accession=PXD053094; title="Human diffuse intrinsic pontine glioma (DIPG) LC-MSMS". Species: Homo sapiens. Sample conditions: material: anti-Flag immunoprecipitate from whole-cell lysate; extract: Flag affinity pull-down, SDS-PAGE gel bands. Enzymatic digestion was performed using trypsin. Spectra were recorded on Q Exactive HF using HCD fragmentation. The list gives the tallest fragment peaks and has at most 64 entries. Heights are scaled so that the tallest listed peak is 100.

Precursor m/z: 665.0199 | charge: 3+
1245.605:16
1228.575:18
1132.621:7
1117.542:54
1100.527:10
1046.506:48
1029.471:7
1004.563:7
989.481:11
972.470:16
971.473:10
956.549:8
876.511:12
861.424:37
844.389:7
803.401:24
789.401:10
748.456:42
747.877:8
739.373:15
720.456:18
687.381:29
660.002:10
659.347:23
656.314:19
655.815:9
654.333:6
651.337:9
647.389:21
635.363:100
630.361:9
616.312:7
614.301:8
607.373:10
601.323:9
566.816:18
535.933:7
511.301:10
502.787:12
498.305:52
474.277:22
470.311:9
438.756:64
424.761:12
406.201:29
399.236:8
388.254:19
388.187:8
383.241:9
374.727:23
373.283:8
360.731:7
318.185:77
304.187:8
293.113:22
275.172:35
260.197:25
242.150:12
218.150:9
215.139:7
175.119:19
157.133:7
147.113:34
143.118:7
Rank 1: REIVHIQAGQC[Propionamide]GNQIGAK
Estimated confidence: toss-up
Lower-ranked matches: REIVHLQAGQC[Propionamide]GNQIGAK (toss-up)
Observed mass: 1992.038 Da
Ion assignments (best match):
* 635.363 = b5
* 318.185 = b5²⁺
* 438.756 = b7²⁺
* 1117.542 = y11
* 498.305 = b4
* 1046.506 = y10
* 748.456 = b6
* 861.424 = y8
* 275.172 = y3
* 147.113 = y1
* 687.381 = y7
* 803.401 = b14²⁺
* 659.347 = precursor-NH3³⁺
* 374.727 = b6²⁺
* 474.277 = b8²⁺
* 388.254 = y4
* 720.456 = a6
* 566.816 = b10²⁺
* 1228.575 = y12-NH3
* 972.470 = y9-NH3
* 1245.605 = y12
* 739.373 = b13²⁺
* 876.511 = b7
* 502.787 = b9²⁺
* 242.150 = internal IQ
* 989.481 = y9
* 1100.527 = y11-NH3
* 789.401 = y15-NH3²⁺
* 630.361 = y6
* 218.150 = y2
* 470.311 = a4
* 399.236 = b3
* 1029.471 = y10-NH3
* 844.389 = y8-NH3
* 1004.563 = b9
* 1132.621 = b10